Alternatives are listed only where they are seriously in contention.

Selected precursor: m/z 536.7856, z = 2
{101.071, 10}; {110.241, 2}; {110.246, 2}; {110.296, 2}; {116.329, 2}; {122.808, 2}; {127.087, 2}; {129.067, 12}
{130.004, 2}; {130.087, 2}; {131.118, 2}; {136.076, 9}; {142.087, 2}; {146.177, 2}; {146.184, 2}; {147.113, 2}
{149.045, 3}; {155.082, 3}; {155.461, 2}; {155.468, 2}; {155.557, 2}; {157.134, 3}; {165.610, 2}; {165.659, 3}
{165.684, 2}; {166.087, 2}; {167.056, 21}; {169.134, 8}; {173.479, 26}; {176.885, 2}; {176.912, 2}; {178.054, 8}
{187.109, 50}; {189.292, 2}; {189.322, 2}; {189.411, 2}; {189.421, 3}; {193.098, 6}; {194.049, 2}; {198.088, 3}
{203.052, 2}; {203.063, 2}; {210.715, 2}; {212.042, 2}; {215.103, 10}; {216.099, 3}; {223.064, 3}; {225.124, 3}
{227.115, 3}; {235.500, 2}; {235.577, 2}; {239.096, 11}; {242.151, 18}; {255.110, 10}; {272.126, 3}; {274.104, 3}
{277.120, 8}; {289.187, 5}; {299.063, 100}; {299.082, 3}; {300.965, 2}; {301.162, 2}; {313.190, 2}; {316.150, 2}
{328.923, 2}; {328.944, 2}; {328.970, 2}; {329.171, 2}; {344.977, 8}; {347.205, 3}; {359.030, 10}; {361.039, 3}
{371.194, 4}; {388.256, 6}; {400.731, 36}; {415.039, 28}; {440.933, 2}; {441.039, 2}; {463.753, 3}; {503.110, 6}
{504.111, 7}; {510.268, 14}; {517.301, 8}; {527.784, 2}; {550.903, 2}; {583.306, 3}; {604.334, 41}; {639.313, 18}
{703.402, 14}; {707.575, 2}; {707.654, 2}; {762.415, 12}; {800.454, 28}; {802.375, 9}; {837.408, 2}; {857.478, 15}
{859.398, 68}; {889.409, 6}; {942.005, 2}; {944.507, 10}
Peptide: GASGPVSEVAAK
Est. probability: 99%
Modifications: none | Error: +0.6 ppm | Backbone bonds with an ion: 9 of 11 | Precursor neutral mass: 1071.557 Da | Order taken from the database: G1-A2
Fragment annotation: 604.334 y6, 400.731 y8 2+, 800.454 y8, 242.151 internal-VAA, 857.478 y9, 703.402 y7, 129.067 b2, 255.110 b4-H2O, 101.071 a2, 944.507 y10, 517.301 y5, 388.256 y4, 289.187 y3, 371.194 internal-EVAA, 216.099 b3, 463.753 y10-H2O 2+, 198.088 b3-H2O, 147.113 y1, 527.784 precursor-H2O 2+, 837.408 b10-H2O, 316.150 internal-VSE, 130.087 y1-NH3
Probable second peptide in the scan: DVGYEYATR (2+), giving 215.103 b2, 272.126 b3, 347.205 y3, 510.268 y4, 639.313 y5, 802.375 y6, 859.398 y7

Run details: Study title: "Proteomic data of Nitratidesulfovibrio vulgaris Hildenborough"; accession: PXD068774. The sample under study is from Nitratidesulfovibrio vulgaris str. Hildenborough. Experimental condition: strain: Hildenborough DSM 644; material: whole cell pellet; treatment: no sulfamethoxazole; dose: 0 µM; medium: hydrogen, acetate, sulfate; time: day 31, late stationary phase; extract: tryptic digest of crude extract. Protease used: trypsin. Instrument: Orbitrap Fusion, HCD.